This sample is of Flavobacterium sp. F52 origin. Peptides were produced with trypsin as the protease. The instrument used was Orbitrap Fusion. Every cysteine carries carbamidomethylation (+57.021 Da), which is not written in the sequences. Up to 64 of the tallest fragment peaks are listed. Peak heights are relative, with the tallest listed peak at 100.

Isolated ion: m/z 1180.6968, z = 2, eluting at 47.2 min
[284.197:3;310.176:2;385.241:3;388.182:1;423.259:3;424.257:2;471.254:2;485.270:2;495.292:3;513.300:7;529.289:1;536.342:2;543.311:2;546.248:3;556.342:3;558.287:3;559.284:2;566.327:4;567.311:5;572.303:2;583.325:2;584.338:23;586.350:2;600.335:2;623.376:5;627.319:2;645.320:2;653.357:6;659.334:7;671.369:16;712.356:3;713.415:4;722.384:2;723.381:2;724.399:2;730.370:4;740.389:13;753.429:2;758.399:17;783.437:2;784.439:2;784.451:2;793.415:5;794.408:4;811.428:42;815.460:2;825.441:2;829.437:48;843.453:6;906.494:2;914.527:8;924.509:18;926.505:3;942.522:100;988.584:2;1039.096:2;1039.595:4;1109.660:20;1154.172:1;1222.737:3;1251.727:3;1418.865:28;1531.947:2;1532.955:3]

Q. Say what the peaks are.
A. 310.176 = y2 +YK; 423.259 = y3 +L; 536.342 = y4 +L; 623.376 = y5 +S; 1109.660 = y9; 1222.737 = y10 +I; 1418.865 = y12 +PV; 1531.947 = y13 +I; 988.584 = y18 2+; 1039.096 = y19 2+ +T; 284.197 = b3 +ALV; 385.241 = b4 +T; 513.300 = b5 +Q; 584.338 = b6 +A; 671.369 = b7 +S; 758.399 = b8 +S; 829.437 = b9 +A; 942.522 = b10 +I; 1251.727 = b13 +PVI; 495.292 = b5-H2O; 566.327 = b6-H2O; 567.311 = b6-NH3; 653.357 = b7-H2O; 740.389 = b8-H2O; 811.428 = b9-H2O; 924.509 = b10-H2O; 556.342 = a6; 914.527 = a10; 388.182 = int(TQAS); 1039.595 = y19 2+ 13C; 1532.955 = y13 13C

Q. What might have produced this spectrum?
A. ALVTQASSAIPVIPLYISLLYK [99%]

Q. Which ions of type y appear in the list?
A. y2, y3, y4, y5, y9, y10, y12, y13, y18 and y19.